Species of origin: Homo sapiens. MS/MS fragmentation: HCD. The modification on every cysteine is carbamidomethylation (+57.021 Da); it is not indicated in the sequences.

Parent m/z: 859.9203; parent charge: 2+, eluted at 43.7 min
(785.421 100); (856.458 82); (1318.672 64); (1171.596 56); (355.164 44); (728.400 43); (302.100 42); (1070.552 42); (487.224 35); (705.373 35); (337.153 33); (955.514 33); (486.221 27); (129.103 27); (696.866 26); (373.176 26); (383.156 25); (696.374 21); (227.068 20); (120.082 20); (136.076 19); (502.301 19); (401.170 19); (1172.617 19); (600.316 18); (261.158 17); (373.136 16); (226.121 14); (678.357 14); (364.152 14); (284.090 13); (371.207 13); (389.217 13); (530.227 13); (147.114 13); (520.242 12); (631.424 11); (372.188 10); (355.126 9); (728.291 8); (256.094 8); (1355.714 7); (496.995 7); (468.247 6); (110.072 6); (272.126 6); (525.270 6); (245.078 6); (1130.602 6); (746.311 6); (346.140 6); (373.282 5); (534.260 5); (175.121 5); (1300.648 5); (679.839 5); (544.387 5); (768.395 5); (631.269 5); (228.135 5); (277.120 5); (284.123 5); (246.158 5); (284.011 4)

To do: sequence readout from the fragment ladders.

The neutral mass calculated from the precursor m/z 859.9203 and charge 2+ is 1717.826 Da.

y ladder (C-terminus first), start = water + proton (19.018):
y1 147.114: +128.096 = K
y2 261.158: +114.044 = N
y3 389.217: +128.059 = Q
y4 502.301: +113.084 = L/I
y6 728.400: +226.099 = a mass that would fit E + P
y7 785.421: +57.021 = G
y8 856.458: +71.037 = A
y10 1070.552: +214.094 = a mass that would fit D + V
y11 1171.596: +101.044 = T
y12 1318.672: +147.076 = F
Between the last y ion and the whole peptide (MH+): 400.16 = unidentified residues

Here is the b series, read from the N-terminus and starting from a proton (1.007):
b2 245.078: +244.071 = a mass that would fit D + E, or M(+15.99) + P
b3 302.100: +57.022 = G
b4 401.170: +99.070 = V

Together the steps give {244.071}GVFT{214.094}AG{226.099}LQNK, with each open stretch written as its mass. Any L could be I.

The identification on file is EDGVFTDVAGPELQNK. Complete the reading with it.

ED accounts for the 244.071 gap (calc. 244.070).
DV accounts for the 214.094 gap (calc. 214.095).
PE accounts for the 226.099 gap (calc. 226.095).
The whole peptide comes to 1717.816 Da, against 1717.826 measured.

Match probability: 0.99
Assignments: 120.082 = immonium F, 129.103 = y1-H2O, 147.114 = y1, 226.121 = int AGP, 227.068 = b2-H2O, 228.135 = int VAG, 245.078 = b2, 261.158 = y2, 272.126 = int DGV, 284.090 = b3-H2O, 284.123 = int GPE, 302.100 = b3, 346.140 = int FTD-H2O, 355.164 = int AGPE, 364.152 = int FTD, 371.207 = y3-H2O, 372.188 = y3-NH3, 373.176 = a4, 383.156 = b4-H2O, 389.217 = y3, 401.170 = b4, 468.247 = int PELQ, 502.301 = y4, 530.227 = b5-H2O, 728.400 = y6, 746.311 = b7-H2O, 768.395 = y7-NH3, 785.421 = y7, 856.458 = y8, 1070.552 = y10, 1171.596 = y11, 1318.672 = y12